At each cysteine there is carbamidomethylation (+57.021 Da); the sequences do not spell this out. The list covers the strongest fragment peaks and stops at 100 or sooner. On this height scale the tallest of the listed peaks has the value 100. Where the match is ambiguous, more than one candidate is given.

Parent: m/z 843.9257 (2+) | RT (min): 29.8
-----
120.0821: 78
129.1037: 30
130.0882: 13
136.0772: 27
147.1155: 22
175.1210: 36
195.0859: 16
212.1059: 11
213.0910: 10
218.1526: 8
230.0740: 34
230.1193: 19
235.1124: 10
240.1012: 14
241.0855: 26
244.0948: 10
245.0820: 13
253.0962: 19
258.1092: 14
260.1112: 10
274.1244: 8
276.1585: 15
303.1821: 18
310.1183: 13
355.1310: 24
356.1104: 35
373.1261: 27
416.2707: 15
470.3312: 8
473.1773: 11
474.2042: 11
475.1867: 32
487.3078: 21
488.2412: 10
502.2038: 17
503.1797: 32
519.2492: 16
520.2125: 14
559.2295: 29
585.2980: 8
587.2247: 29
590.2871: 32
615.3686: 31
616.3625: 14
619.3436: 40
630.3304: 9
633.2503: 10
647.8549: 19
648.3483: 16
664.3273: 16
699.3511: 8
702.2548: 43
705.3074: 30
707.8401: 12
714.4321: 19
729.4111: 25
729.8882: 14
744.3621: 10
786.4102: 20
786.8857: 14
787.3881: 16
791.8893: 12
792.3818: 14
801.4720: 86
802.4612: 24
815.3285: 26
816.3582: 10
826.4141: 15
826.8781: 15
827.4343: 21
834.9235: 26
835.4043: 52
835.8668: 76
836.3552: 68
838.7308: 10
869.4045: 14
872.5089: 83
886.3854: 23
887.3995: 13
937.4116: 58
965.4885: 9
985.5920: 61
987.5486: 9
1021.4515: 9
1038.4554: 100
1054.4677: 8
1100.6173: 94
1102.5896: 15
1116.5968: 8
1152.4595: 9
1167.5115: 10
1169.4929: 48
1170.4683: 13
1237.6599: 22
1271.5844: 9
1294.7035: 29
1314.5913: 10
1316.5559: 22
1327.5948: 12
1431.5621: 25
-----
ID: DNYGHDLASVQALQR 99%
PTMs: none
Molecular formula: C71H111N23O25
Calculated mass: 1685.8121 Da
Precursor mass error: +14.6 ppm
Intensity explained: 37%
Bond coverage: 13 of 14
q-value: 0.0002
From protein: Spectrin alpha chain, non-erythrocytic 1 (SPTAN1, Q13813)
Residues: 1259-1273
Order not shown by the fragments: N2-Y3
Ions assigned: 175.1210 [y1]; 303.1821 [y2]; 416.2707 [y3]; 487.3078 [y4]; 615.3686 [y5]; 714.4321 [y6]; 801.4720 [y7]; 872.5089 [y8]; 985.5920 [y9]; 1100.6173 [y10]; 1237.6599 [y11]; 619.3436 [y11 2+]; 1294.7035 [y12]; 647.8549 [y12 2+]; 786.4102 [y14 2+]; 587.2247 [b5]; 702.2548 [b6]; 815.3285 [b7]; 886.3854 [b8]; 1271.5844 [b12]; 1054.4677 [b10-H2O]; 559.2295 [a5]; 834.9235 [prec-H2O 2+]; 835.4043 [prec-NH3 2+]; 310.1183 [internal GHD]; 136.0772 [imm Y]

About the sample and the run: The sample comes from Homo sapiens. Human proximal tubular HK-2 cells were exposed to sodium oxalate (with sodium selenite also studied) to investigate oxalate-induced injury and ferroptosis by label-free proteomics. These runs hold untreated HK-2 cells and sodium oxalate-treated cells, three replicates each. Sample details: strain: HK-2; material: cells. The peptides result from digestion with trypsin. Peptides were fragmented with HCD and the spectra were recorded on Q Exactive.